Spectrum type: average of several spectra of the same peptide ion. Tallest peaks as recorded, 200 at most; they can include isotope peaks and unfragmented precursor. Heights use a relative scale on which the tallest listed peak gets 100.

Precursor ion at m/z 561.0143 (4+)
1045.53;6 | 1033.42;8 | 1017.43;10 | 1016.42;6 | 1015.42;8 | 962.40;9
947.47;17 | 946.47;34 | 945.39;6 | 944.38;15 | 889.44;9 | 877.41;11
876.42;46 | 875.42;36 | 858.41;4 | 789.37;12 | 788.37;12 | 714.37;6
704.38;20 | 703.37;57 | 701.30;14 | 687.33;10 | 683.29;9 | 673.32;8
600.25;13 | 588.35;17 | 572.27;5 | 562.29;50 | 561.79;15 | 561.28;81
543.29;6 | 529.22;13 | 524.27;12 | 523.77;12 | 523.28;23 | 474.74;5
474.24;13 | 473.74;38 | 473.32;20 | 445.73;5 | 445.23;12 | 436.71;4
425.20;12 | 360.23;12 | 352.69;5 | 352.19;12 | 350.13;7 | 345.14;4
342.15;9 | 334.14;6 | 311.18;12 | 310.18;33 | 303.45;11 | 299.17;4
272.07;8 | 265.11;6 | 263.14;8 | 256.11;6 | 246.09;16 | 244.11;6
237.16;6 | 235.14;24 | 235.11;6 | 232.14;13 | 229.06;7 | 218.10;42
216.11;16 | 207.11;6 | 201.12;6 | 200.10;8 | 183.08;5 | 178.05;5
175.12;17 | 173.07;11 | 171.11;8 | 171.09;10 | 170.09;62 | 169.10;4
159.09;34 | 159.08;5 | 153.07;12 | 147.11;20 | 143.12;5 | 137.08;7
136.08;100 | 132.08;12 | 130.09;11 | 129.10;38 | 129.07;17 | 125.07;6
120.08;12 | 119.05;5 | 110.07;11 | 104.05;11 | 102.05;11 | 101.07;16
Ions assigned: 136.08: Y immonium, 703.37: y(6), 473.74: y(8)^2, 946.47: y(8), 159.09: W immonium, 235.14: internal YV-CO, 523.28: y(9)^2, 704.38: y(6)+i, 473.32: y(4), 947.47: y(8)+i, 175.12: y(1), 588.35: y(5), 216.11: internal GW-CO, 101.07: Q immonium, 944.38: b(8)-H2O, 701.30: b(6)-H2O, 232.14: y(2), 529.22: b(4)-H2O, 474.24: y(8)^2+i, 600.25: b(5)-H2O, 360.23: y(3), 523.77: y(9)^2+i, 352.19: y(6)^2, 524.27: y(9)^2+2i, 445.23: y(7)^2, 102.05: a(1), 889.44: y(7), 962.40: b(8), 272.07: b(2)-H2O, 263.14: internal YV, 1015.42: b(9)-H2O, 1033.42: b(9), 137.08: Y immonium+i, 350.13: internal DAY, 235.11: internal AY, 207.11: internal AY-CO, 1016.42: b(9)-H2O+i, 244.11: internal GW, 945.39: b(8)-H2O+i, 265.11: b(4)-H2O^2, 1045.53: y(9), 237.16: y(4)^2, 445.73: y(7)^2+i, 474.74: y(8)^2+2i, 352.69: y(6)^2+i, 436.71: y(7)-NH3^2, 345.14: internal TQD
Assignment: EC[+57.0215]TRATQDAYVGWN[+0.9840]DIKGR - 99%
Calculated monoisotopic mass: 2240.0280 Da

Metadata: The sample was sourced from Escherichia coli. Fragmentation used: HCD.